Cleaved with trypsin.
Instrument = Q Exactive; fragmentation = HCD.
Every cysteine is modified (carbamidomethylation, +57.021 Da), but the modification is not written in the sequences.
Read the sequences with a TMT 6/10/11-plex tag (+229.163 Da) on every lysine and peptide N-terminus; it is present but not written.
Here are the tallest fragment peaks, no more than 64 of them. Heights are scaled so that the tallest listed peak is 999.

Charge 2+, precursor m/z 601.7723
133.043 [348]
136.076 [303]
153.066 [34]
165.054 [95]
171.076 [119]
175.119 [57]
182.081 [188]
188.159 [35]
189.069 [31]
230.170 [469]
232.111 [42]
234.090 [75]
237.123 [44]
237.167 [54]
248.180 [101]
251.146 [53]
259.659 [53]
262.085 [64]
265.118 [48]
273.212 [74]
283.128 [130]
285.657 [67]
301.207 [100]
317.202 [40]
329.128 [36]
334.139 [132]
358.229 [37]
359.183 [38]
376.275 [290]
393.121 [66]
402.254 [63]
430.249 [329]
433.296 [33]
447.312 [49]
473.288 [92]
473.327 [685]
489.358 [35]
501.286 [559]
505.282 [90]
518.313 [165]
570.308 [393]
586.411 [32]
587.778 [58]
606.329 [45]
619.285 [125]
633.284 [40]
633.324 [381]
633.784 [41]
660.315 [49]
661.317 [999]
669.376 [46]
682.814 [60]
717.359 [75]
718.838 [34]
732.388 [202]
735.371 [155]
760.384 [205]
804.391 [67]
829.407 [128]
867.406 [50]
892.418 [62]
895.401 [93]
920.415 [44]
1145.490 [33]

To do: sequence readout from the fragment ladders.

The 2+ precursor ion, m/z 601.7723, has neutral mass 1201.530 Da.

Here is the b series, read from the N-terminus and starting from a proton (1.007):
b1 301.207: +300.200 = A with the terminal +229.16
b2 430.249: +129.042 = E
b3 501.286: +71.037 = A
b4 661.317: +160.031 = C(+57.02)
b5 760.384: +99.067 = V
b6 920.415: +160.031 = C(+57.02)
What remains between the final b ion and the whole peptide (MH+, less water)? 264.11 = a gap, perhaps T + Y

These singly charged ions give only part of the sequence: AEACVC[264.11].

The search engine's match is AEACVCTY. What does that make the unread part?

264.11 Da is TY, whose residues add up to 264.111.
Calculated mass 1201.531 Da; observed 1201.530 Da.

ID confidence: 0.99
Annotated peaks:
182.08: y1
283.13: y2
301.21: b1
430.25: b2
501.29: b3
661.32: b4
760.38: b5
920.42: b6
265.12: y2-H2O
273.21: a1
402.25: a2
473.29: a3
633.32: a4
732.39: a5
892.42: a6
133.04: imm C(cam)
136.08: imm Y
230.17: whole tag